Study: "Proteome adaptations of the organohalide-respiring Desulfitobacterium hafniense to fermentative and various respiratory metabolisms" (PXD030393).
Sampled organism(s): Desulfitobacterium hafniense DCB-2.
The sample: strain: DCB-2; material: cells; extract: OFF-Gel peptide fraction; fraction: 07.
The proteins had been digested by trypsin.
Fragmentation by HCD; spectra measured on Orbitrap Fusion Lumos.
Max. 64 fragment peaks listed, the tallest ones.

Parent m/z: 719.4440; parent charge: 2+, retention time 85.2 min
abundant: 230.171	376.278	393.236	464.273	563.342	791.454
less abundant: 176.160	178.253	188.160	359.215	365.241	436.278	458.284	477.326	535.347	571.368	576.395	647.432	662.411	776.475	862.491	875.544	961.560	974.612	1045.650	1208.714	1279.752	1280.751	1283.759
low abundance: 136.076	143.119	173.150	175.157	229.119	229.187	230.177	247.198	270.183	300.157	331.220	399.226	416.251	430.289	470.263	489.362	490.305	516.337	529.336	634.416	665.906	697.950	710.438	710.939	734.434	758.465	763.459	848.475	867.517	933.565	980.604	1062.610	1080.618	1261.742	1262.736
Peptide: [TMT6plex]-YAVVEAVTK[TMT6plex]
Conf.: secure, 99%
Modified residues: a TMT 6/10/11-plex tag on the N-terminus and a TMT 6/10/11-plex tag on K9; Elemental formula: C61[13C]8H114N12[15N]2O18; Calculated mass: 1436.8645 Da; Explained intensity: 78%; Bond coverage: 8 of 8; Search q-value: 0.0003; Organism: Desulfitobacterium hafniense; Termini: one end was not made by the enzyme
Peak labels:
230.171: tag ion
464.273: b2
563.342: b3
791.454: b5
393.236: b1
376.278: y1
862.491: b6
477.326: y2
662.411: b4
875.544: y6
647.432: y4
365.241: a1
776.475: y5
576.395: y3
961.560: b7
1045.650: y8
535.347: a3
436.278: a2
974.612: y7
1062.610: b8
399.226: int(AVVE)
300.157: int(VEA)
763.459: a5
136.076: immonium Y
758.465: y5-18
933.565: a7
634.416: a4
229.119: int(VE)
270.183: int(AVV)
710.438: parent-18^2